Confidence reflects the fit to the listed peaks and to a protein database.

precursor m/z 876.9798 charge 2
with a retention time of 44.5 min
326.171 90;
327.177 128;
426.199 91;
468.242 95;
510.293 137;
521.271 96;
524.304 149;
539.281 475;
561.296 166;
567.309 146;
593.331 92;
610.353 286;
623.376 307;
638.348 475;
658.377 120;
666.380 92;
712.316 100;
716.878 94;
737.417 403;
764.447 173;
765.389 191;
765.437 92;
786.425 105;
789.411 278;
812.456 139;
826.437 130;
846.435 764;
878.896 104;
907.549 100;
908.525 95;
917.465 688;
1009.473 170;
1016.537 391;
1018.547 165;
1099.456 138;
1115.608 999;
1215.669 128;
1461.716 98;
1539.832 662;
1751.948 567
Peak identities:
y5	561.296
y7 +DL	789.411
y8 +G	846.435
y9 +A	917.465
y10 +V	1016.537
y11 +V	1115.608
y15	1539.832
b5	426.199
b6 +L	539.281
b7 +V	638.348
b8 +V	737.417
b6-H2O	521.271
a7	610.353
int PDL	326.171
int PDLVV	524.304
int PDLVVV	623.376
Top candidate: AAAPDLVVVAGDLTLDGR
Confidence: 99%
Next best: nothing close
Modifications: none
Theoretical neutral mass: 1751.9418 Da
Backbone bonds with an ion: 9 of 17
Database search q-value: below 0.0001
Protein's organism: Caulobacter vibrioides

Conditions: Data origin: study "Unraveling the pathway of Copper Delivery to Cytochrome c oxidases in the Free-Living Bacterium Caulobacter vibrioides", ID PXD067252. Organism: Caulobacter vibrioides NA1000. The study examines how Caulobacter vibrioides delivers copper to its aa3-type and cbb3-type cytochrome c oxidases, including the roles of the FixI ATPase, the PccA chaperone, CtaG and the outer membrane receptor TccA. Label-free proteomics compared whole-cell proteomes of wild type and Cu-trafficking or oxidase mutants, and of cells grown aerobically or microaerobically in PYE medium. Sample conditions: strain: NA1000; material: whole cells. Digestion: trypsin. The spectra were recorded on timsTOF Pro.